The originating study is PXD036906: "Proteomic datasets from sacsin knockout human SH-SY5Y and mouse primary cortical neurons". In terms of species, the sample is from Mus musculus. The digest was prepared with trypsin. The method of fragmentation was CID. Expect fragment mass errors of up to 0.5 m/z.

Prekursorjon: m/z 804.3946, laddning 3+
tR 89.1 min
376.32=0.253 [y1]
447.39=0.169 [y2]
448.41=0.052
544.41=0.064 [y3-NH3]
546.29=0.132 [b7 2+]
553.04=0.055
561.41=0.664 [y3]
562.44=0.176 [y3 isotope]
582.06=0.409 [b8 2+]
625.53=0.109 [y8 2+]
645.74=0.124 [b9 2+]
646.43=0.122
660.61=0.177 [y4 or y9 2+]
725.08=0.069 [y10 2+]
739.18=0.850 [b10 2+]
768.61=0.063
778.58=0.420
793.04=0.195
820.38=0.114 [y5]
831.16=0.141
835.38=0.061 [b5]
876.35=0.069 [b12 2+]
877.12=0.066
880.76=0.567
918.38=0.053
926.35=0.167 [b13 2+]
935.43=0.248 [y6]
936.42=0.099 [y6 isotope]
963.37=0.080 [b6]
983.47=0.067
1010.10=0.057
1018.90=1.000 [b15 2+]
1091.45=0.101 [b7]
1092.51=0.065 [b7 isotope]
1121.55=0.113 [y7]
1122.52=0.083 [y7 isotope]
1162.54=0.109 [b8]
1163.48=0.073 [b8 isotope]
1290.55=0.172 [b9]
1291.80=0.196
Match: (+229.16)-AFEEEQQAQWDC(+57.02)VNAK(+229.16)
Reliability: 0.99
Modified residues: a TMT 6/10/11-plex tag on the N-terminus, carbamidomethylation on C12 and a TMT 6/10/11-plex tag on K16
Molecular formula: C99[13C]8H161N25[15N]2O34S
Precursor mass error: -0.4 ppm
Matched intensity: 74%
Backbone bonds with an ion: 11 of 15
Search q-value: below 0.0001
Protein: Copine-7 (Cpne7, Q0VE82)
Protein positions: 253-268
Precursor neutral mass: 2410.162 Da
Order not fixed by the main ion series: A1-E5